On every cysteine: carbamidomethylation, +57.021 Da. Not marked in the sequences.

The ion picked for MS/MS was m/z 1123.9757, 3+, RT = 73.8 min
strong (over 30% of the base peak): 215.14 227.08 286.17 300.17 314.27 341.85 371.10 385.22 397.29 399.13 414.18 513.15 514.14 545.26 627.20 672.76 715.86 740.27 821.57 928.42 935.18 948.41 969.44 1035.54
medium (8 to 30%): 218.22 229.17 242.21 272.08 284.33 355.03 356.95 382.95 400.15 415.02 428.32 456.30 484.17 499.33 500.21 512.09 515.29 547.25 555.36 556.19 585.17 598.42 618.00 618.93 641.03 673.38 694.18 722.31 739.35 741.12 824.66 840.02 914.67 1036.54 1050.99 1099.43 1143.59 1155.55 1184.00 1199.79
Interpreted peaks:
y4: 414.18
y5: 513.15
y23(3+): 840.02
b2: 229.17
b4: 399.13
b5: 512.09
b6: 627.20
b7: 740.27
b17(2+): 948.41
b7-H2O: 722.31
b10-H2O: 1035.54
a3: 272.08
a5: 484.17
y12(2+) or b12-H2O(2+): 618.00
y4 M+1: 415.02
b7 M+1: 741.12
b10-H2O M+1: 1036.54
Candidate sequences:
#1 LDAVLDILSIAKVDELWIQPSSSLLHVPVAK | 45%
#2 LDAVLDIISIAKVDELWIQPSSSLLHVPVAK | 45%
Precursor neutral mass: 3368.905 Da

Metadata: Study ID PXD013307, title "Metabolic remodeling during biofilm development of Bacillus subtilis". The biological material was derived from Bacillus subtilis subsp. subtilis NCIB 3610 = ATCC 6051 = DSM 10. The sample: strain: NCIB 3610; material: pellicle biofilm cells; time: 28 h. The digest was prepared with trypsin. Peptides were fragmented with HCD. Fragment tolerance: 0.5 m/z.